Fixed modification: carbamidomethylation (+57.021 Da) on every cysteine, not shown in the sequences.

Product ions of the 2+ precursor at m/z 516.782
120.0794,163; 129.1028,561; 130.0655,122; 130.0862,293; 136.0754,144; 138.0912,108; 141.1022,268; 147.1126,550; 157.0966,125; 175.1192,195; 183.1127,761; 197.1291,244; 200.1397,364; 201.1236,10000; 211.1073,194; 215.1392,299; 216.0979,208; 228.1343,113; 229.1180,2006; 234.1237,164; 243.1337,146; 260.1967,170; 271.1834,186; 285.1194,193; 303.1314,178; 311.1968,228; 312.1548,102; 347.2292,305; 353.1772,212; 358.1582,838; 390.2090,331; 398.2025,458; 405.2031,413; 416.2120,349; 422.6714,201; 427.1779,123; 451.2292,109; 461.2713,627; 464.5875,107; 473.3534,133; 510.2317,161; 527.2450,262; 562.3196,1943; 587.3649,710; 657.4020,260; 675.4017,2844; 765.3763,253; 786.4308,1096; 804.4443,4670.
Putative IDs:
  DLELTNSIK - very strong
Mods: none
Molecular formula: C44H77N11O17
Calculated monoisotopic mass: 1031.5499 Da
Intensity explained: 80%
Cleavages seen: 7 of 8
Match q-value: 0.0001
From protein: Endoplasmin, putative (PF3D7_1222300, Q8I0V4)
Residues: 723-731
Species: Plasmodium falciparum
Precursor neutral mass: 1031.549 Da
Order not shown by the fragments: D1-L2
Labelled peaks: 147.1126 = y(1); 260.1967 = y(2); 347.2292 = y(3); 461.2713 = y(4); 562.3196 = y(5); 675.4017 = y(6); 804.4443 = y(7); 229.1180 = b(2); 358.1582 = b(3); 129.1028 = y(1)-H2O; 130.0862 = y(1)-NH3; 786.4308 = y(7)-H2O; 211.1073 = b(2)-H2O; 201.1236 = a(2); 197.1291 = int LT-H2O; 215.1392 = int LT; 216.0979 = int TN; 243.1337 = int LE; 285.1194 = int TNS-H2O; 303.1314 = int TNS; 416.2120 = int LTNS

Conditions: Sample organism: Plasmodium falciparum 3D7. The study tests how inhibiting N-myristoyltransferase with IMP-1002 during schizogony affects protein myristoylation in synchronized blood-stage Plasmodium falciparum. Parasites were metabolically labelled with the myristic acid analogue YnMyr for 11 hours (34 to 45 hours post-invasion) in the presence of IMP-1002 or DMSO. Labelled proteins were click-tagged, enriched on neutravidin and quantified label-free, with 3 biological replicates each injected 3 times. Experimental condition: strain: 3D7; material: schizont-stage parasites (saponin-lysed infected erythrocytes); treatment: vehicle (DMSO); time: 11 hours labelling, 34 to 45 hours post-invasion; medium: RPMI 1640 with Albumax II; extract: YnMyr-labelled proteins, neutravidin enriched. Enzyme: trypsin. These spectra were measured on Q Exactive.